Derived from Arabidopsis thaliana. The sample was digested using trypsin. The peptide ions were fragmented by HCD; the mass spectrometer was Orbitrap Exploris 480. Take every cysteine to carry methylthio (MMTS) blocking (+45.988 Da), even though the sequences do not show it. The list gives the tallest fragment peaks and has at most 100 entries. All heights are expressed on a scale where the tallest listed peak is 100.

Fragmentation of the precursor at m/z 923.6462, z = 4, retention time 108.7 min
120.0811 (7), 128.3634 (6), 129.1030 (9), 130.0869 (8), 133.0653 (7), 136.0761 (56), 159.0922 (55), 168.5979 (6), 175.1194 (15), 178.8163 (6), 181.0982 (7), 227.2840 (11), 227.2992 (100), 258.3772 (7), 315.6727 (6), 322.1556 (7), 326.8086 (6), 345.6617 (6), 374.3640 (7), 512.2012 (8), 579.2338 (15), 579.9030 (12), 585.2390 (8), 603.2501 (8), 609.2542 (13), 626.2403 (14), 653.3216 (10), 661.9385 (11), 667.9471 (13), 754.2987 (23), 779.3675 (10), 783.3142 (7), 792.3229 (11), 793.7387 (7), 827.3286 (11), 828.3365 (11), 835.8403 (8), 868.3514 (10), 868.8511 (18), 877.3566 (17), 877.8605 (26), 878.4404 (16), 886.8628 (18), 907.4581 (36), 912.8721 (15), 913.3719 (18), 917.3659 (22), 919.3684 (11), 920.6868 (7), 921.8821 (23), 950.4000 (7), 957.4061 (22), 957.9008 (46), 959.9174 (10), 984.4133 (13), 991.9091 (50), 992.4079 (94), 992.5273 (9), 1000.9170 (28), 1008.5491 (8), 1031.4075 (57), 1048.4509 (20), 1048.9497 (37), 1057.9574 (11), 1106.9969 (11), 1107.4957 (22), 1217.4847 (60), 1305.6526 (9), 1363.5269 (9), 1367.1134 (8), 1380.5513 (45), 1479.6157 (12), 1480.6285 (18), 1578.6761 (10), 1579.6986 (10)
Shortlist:
1. MYFLTAHHCGM(+15.99)GTASTAASIVVYWNYQNSTCR (prob. 50%)
2. M(+15.99)YFLTAHHCGMGTASTAASIVVYWNYQNSTCR (prob. 40%)
Organism: Achromobacter lyticus
Measured neutral mass: 3690.556 Da
Interpreted peaks, taking the likeliest candidate: [(120.0811, "immonium F"), (136.0761, "immonium Y"), (159.0922, "immonium W"), (175.1194, "y1"), (512.2012, "y4"), (609.2542, "y9^2+"), (626.2403, "y5"), (754.2987, "y6"), (783.3142, "b14-H2O^2+"), (792.3229, "b14^2+"), (835.8403, "b15^2+"), (877.3566, "b16-H2O^2+"), (877.8605, "b16-H2O^2+ isotope"), (912.8721, "b17-H2O^2+"), (913.3719, "b17-H2O^2+ isotope"), (917.3659, "y7"), (921.8821, "b17^2+"), (957.4061, "b18^2+"), (957.9008, "b18^2+ isotope"), (991.9091, "b19-H2O^2+"), (992.4079, "b19-H2O^2+ isotope"), (1000.9170, "b19^2+"), (1031.4075, "y8"), (1048.4509, "b20-H2O^2+"), (1048.9497, "b20-H2O^2+ isotope"), (1106.9969, "b21^2+"), (1107.4957, "b21^2+ isotope"), (1217.4847, "y9"), (1363.5269, "y10-NH3"), (1380.5513, "y10"), (1479.6157, "y11"), (1480.6285, "y11 isotope"), (1578.6761, "y12")]